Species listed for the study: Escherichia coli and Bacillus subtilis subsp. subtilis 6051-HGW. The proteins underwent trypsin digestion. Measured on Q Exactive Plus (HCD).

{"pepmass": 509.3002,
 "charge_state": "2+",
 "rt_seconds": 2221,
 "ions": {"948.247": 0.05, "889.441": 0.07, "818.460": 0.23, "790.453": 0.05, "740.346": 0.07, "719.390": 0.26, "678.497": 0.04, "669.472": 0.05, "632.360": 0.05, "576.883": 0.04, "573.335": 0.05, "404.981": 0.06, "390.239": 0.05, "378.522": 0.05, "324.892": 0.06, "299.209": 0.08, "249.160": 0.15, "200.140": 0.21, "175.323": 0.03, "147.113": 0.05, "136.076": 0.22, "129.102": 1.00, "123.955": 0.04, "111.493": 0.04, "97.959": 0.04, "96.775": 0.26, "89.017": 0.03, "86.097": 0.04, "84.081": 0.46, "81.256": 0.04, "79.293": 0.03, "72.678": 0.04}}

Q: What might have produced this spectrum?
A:
- AKVSLEKDK [near certain, 99%]

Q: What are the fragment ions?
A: y1 = 147.11, y3 = 390.24, y5 = 632.36, y6 = 719.39, y7 = 818.46, b2 = 200.14, b3 = 299.21, y1-H2O = 129.10, immonium K-NH3 = 84.08, immonium L/I = 86.10

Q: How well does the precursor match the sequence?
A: m/z calculated: 509.3006. Resulting error: -0.7 ppm.

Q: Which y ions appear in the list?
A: y1, y3, y5, y6 and y7.